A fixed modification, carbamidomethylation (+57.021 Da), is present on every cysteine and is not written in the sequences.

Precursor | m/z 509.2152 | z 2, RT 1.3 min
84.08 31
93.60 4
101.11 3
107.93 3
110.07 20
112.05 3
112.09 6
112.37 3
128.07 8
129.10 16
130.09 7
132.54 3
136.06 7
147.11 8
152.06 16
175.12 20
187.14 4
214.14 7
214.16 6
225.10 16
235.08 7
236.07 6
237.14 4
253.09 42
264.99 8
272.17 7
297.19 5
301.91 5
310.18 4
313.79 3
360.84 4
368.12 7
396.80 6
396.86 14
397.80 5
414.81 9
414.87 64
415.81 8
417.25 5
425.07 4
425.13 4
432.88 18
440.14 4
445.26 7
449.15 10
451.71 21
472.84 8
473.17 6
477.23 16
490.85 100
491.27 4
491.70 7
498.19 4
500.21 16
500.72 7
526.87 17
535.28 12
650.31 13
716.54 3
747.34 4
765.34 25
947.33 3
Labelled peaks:
m/z 110.07: immonium H
m/z 112.09: immonium R-NH3
m/z 175.12: y_1
m/z 225.10: a_2
m/z 235.08: b_2-H2O
m/z 253.09: b_2
m/z 368.12: b_3
m/z 451.71: y_8++
m/z 500.21: precursor-H2O++
m/z 535.28: y_5
m/z 650.31: y_6
m/z 747.34: y_7-H2O
m/z 765.34: y_7
Proposed sequence: DHDDTASTR
Confidence: 99%
Not ruled out: none found
PTMs: none | Molecular formula: C38H60N14O19 | Mass error: -0.1 ppm | Share of listed intensity explained: 29% | Bond coverage: 5 of 8 | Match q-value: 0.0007 | Protein: Homeobox protein Meis1 (MEIS1, O00470) | Position in protein: 216-224 | Residues the ladder does not order: T5-T8

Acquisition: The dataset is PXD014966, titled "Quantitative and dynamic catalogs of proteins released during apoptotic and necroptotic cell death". The sample analysed here came from Homo sapiens. Experimental condition: time: 1 h; method: label-free. The protease used was trypsin. Peptides were fragmented with HCD.